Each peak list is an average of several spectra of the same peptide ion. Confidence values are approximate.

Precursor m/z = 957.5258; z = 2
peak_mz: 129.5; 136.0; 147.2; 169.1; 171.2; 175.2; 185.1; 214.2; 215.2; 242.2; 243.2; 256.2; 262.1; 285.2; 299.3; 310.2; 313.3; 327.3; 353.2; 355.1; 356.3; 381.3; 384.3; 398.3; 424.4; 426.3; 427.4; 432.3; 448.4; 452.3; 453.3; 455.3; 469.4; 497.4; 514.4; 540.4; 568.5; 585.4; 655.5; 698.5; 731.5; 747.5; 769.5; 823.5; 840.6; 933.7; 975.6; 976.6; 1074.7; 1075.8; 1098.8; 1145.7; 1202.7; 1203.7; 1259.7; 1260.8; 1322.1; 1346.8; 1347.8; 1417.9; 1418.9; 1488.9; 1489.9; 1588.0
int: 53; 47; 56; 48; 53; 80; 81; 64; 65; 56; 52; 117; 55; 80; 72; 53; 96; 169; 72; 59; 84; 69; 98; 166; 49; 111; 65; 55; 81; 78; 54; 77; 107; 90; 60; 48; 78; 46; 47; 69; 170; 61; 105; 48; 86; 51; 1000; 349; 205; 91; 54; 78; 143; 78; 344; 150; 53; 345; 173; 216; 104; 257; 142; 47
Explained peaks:
mz,ion
175.2,y1
262.1,y2
448.4,y4
731.5,y7
975.6,y9
1074.7,y10
1145.7,y11
1202.7,y12
1259.7,y13
1346.8,y14
1417.9,y15
1488.9,y16
1588.0,y17
185.1,b2
256.2,b3
327.3,b4
426.3,b5
497.4,b6
568.5,b7
655.5,b8
769.5,b10
840.6,b11
310.2,b4-NH3
823.5,b11-NH3
299.3,a4
398.3,a5
469.4,a6
540.4,a7
976.6,y9 isotope
1075.8,y10 isotope
1203.7,y12 isotope
1260.8,y13 isotope
1347.8,y14 isotope
1418.9,y15 isotope
1489.9,y16 isotope
Sequence: LAAAVAASGGAVPFPSVSVSR
Match confidence: 99%
Theoretical neutral mass: 1913.0371 Da
Intensity explained: 75%

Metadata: The biological source of the sample is Zea mays. Fragmentation | HCD. Fragment m/z values are accurate only to about 0.5.